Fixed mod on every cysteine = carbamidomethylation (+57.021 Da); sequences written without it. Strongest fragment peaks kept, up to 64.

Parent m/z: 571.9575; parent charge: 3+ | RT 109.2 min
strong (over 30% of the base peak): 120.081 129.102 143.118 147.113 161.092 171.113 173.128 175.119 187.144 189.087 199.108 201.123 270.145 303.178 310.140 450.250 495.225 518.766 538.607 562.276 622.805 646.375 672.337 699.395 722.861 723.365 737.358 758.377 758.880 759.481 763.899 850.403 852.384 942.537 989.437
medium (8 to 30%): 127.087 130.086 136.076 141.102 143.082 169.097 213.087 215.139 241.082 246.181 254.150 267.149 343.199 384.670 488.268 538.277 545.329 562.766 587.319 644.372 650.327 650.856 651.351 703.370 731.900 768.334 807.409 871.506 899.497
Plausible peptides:
#1 TPATVAAIHDSAFEQR (confidence 0.99)
Elemental formula: C74H116N22O25 | Theoretical neutral mass: 1712.8482 Da | Precursor error: +1.4 ppm | Share of listed intensity explained: 35% | Backbone bonds with an ion: 11 of 15 | Observed mass: 1712.851 Da | Residues whose order the peaks leave open: A6-I8, A12-E14
Annotated peaks:
- y1, 175.119
- y2, 303.178
- y5, 650.327
- y6, 737.358
- y7, 852.384
- y8, 989.437
- y8++, 495.225
- y11++, 622.805
- y12++, 672.337
- y13++, 722.861
- y14++, 758.377
- y15+++, 538.277
- b2, 199.108
- b3, 270.145
- a2, 171.113
- int(ATVA), 343.199
- imm(F), 120.081
- y15+++ isotope, 538.607
- y13++ isotope, 723.365
- y14++ isotope, 758.880

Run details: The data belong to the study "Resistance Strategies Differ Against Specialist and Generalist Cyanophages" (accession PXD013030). Proteins were subjected to digestion with trypsin. MS instrument: Q Exactive | fragmentation: HCD.